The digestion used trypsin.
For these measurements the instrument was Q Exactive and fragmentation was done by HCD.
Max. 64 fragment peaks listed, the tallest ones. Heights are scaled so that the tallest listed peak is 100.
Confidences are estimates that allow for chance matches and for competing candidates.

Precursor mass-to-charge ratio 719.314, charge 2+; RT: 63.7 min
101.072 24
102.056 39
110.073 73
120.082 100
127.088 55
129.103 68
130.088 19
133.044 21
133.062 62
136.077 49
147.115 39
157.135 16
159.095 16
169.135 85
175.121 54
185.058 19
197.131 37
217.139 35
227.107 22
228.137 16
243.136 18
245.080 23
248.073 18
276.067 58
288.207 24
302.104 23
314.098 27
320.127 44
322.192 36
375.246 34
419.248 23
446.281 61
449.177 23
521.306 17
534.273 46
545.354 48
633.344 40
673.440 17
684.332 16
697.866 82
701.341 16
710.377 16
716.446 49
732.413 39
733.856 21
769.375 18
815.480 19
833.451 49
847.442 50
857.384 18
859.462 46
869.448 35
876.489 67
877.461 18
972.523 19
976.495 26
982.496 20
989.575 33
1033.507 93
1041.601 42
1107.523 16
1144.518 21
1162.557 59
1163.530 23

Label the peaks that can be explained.
102.056 is E immonium, 133.044 is C(cam) immonium, 175.121 is y1, 248.073 is a2, 276.067 is b2, 288.207 is y2, 419.248 is y3, 534.273 is y4, 633.344 is y5, 732.413 is y6, 847.442 is y7, 976.495 is y8, 1033.507 is y9, 1162.557 is y10

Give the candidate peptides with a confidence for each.
DC[Carbamidomethyl]EGEDVVDMLR
Match confidence: very strong, 99%